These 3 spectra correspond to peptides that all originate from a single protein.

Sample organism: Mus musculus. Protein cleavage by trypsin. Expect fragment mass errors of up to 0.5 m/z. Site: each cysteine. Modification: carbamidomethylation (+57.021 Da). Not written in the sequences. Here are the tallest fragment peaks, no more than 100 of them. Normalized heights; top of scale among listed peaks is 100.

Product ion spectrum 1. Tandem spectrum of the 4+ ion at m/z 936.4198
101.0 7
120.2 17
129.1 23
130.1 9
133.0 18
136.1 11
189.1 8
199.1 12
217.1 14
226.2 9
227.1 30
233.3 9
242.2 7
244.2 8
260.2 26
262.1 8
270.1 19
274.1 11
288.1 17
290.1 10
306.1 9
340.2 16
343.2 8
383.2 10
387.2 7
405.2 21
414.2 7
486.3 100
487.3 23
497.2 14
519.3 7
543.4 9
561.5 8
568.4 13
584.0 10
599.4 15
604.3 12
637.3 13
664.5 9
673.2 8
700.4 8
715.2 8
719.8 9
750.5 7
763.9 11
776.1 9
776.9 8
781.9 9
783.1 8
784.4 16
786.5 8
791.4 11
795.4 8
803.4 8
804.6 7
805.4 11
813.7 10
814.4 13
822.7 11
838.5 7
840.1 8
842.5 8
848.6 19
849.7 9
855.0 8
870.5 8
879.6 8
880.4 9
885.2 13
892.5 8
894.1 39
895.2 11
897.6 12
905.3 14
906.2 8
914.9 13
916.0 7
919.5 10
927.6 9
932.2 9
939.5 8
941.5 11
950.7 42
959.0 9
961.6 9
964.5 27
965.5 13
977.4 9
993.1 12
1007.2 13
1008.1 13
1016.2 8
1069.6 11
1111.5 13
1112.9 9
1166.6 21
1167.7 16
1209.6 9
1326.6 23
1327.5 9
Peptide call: SETDKSFEGARDDSTCLLCEDCPGDLNALPELK (confidence 99%)
Fragment annotation:
120.2 immonium F
129.1 y1-H2O
189.1 a2
217.1 b2
242.2 y2-H2O
260.2 y2
290.1 a3
405.2 a4
486.3 y4
487.3 y4 isotope
584.0 y11 2+
599.4 y5
719.8 b13 2+
784.4 y7
795.4 b7
894.1 b16 2+
897.6 y8
932.2 precursor-H2O 4+
941.5 b17-H2O 2+
950.7 b17 2+
1007.2 b18 2+
1069.6 y10
1166.6 y11
1167.7 y11 isotope
1326.6 y12
1327.5 y12 isotope

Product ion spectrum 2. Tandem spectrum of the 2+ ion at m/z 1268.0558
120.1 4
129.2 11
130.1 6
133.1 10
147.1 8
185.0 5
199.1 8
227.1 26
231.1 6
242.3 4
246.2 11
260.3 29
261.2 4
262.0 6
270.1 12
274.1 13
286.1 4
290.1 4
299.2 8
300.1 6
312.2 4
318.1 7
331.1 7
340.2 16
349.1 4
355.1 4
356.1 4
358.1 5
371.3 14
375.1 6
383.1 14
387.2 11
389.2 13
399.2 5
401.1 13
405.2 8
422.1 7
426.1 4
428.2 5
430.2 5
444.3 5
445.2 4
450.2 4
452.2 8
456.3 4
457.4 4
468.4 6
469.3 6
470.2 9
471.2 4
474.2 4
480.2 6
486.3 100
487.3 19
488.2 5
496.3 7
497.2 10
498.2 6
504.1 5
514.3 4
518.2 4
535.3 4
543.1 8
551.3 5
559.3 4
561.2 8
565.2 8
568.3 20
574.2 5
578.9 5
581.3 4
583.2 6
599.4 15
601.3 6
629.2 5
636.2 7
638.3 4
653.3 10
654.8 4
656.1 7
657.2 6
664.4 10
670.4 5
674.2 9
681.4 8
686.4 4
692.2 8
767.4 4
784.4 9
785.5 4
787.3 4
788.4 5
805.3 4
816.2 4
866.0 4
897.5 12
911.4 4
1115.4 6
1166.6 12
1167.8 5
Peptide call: DDSTCLLCEDCPGDLNALPELK (confidence 99%)
Fragment annotation:
129.2 y1-H2O
147.1 y1
231.1 b2
260.3 y2
290.1 a3
318.1 b3
371.3 y3-H2O
389.2 y3
401.1 b4-H2O
469.3 y4-NH3
486.3 y4
487.3 y4 isotope
561.2 b5-H2O
581.3 y5-H2O
599.4 y5
653.3 y6-NH3
670.4 y6
674.2 b6-H2O
692.2 b6
767.4 y7-NH3
784.4 y7
785.5 y7 isotope
787.3 b7-H2O
805.3 b7
897.5 y8
1166.6 y11

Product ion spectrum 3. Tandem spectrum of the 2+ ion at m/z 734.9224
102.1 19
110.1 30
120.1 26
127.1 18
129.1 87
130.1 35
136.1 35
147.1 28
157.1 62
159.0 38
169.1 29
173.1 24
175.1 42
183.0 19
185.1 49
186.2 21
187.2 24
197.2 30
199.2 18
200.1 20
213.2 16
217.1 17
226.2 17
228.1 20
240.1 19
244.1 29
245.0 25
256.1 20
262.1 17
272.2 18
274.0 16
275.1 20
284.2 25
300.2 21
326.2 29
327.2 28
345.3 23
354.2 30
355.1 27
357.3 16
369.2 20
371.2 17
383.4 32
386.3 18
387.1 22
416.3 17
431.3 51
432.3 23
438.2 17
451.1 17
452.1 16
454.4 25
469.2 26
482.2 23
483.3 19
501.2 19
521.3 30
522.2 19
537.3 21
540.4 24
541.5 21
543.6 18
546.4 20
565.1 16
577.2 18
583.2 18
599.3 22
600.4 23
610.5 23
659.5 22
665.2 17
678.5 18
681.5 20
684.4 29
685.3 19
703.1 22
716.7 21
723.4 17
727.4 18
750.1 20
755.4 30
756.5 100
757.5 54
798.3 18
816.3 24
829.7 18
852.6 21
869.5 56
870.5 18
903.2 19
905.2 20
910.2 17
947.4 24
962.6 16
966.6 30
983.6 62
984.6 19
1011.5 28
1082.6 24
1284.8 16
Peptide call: IADSVNLPLDGVKK (confidence 99%)
Fragment annotation:
129.1 y1-H2O
147.1 y1
157.1 a2
185.1 b2
272.2 a3
275.1 y2
300.2 b3
369.2 b4-H2O
387.1 b4
431.3 y4
546.4 y5
583.2 b6-NH3
600.4 b6
678.5 y13 2+
756.5 y7
757.5 y7 isotope
869.5 y8
870.5 y8 isotope
983.6 y9
984.6 y9 isotope
1082.6 y10
1284.8 y12

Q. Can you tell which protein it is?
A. Zinc finger E-box-binding homeobox 1 (Zeb1, Q64318).

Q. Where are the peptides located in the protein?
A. SETDKSFEGARDDSTCLLCEDCPGDLNALPELK (496-528), DDSTCLLCEDCPGDLNALPELK (507-528), IADSVNLPLDGVKK (592-605).

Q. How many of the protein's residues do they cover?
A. Coverage = 47/1117 residues = 4%.